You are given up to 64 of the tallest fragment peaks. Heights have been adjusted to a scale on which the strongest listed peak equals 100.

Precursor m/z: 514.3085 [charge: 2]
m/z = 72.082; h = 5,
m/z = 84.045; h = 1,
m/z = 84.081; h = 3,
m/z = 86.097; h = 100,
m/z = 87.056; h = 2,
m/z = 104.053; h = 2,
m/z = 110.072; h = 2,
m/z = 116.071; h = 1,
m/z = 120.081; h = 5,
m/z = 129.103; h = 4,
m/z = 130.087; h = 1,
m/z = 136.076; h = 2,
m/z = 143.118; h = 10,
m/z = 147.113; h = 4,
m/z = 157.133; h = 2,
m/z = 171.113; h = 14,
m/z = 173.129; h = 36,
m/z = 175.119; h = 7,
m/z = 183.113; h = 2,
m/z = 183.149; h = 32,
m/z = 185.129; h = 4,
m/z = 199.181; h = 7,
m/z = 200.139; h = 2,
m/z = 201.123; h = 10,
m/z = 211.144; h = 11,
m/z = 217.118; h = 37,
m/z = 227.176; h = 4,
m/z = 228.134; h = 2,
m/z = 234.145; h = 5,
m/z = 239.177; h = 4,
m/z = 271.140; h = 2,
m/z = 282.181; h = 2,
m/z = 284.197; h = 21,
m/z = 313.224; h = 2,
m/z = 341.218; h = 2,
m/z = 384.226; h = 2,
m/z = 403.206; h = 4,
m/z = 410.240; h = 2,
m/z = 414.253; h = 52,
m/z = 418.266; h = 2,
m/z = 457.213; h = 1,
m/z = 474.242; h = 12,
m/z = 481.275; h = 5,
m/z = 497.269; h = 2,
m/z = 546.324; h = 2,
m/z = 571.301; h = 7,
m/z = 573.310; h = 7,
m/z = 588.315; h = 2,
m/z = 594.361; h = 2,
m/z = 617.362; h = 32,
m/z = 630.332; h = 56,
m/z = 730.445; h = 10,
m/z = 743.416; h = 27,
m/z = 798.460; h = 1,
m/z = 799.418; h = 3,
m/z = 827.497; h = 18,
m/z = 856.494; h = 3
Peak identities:
- 86.097: immonium L/I
- 414.253: y8^2+
- 217.118: y2-17
- 173.129: a2
- 617.362: y6
- 183.149: internal IP-28
- 827.497: y8
- 211.144: internal IP
- 201.123: b2
- 730.445: y7
- 234.145: y2
- 481.275: internal PIAQA
- 147.113: y1
- 185.129: internal IA
- 129.103: y1-18
- 84.081: immonium K-17
- 594.361: internal PIAQAI
- 418.266: y4
- 282.181: internal PIA
- 384.226: internal IAQA
- 410.240: internal PIAQ
- 157.133: internal IA-28
- 183.113: b2-18
- 271.140: internal AQA
- 546.324: y5
- 84.045: immonium Q-17
- 130.087: y1-17
Best match: SIPIAQAISK, probability 99%
Modified residues: none
Chemical formula: C46H82N12O14
Calculated monoisotopic mass: 1026.6073 Da
Share of listed intensity explained: 63%
Bonds covered: 7 of 9
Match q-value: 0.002
Precursor neutral mass: 1026.602 Da
Order not shown by the fragments: S1-I2, A7-I8

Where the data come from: Derived from Methylocystis hydrogenophila. Sample details: strain: SC2; material: cells. Protein digestion was performed with trypsin. Run on Q Exactive.